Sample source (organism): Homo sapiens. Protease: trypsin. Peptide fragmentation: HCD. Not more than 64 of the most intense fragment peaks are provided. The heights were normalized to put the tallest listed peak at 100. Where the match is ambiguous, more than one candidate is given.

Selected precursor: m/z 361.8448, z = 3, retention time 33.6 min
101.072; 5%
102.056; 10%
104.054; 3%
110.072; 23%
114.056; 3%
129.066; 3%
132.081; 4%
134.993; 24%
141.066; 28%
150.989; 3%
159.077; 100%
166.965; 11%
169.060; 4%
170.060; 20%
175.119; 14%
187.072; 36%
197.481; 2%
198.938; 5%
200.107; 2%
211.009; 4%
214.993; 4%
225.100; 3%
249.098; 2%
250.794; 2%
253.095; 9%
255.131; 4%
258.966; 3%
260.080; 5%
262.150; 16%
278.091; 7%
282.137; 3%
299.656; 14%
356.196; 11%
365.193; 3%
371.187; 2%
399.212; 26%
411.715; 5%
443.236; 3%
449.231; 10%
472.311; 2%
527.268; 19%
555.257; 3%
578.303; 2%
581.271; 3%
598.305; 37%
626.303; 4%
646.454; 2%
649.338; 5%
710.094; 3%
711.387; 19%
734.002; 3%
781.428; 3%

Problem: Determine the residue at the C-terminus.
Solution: It is arginine (R).

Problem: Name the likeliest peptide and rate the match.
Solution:
  DAGELAQHSR (confidence 0.99)

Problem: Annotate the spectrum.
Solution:
ion	m/z
imm Q	101.072
imm E	102.056
imm H	110.072
int. AG	129.066
a2	159.077
b2-H2O	169.060
y1	175.119
b2	187.072
y3^2+	200.107
int. HS	225.100
y4-H2O^2+	255.131
y2	262.150
y5^2+	299.656
y6^2+	356.196
y3	399.212
y7-H2O^2+	411.715
y8^2+	449.231
y4	527.268
y5-NH3	581.271
y5	598.305
y6	711.387

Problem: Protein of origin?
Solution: Zinc finger protein 581 (ZNF581, Q9P0T4), residues 156 to 165.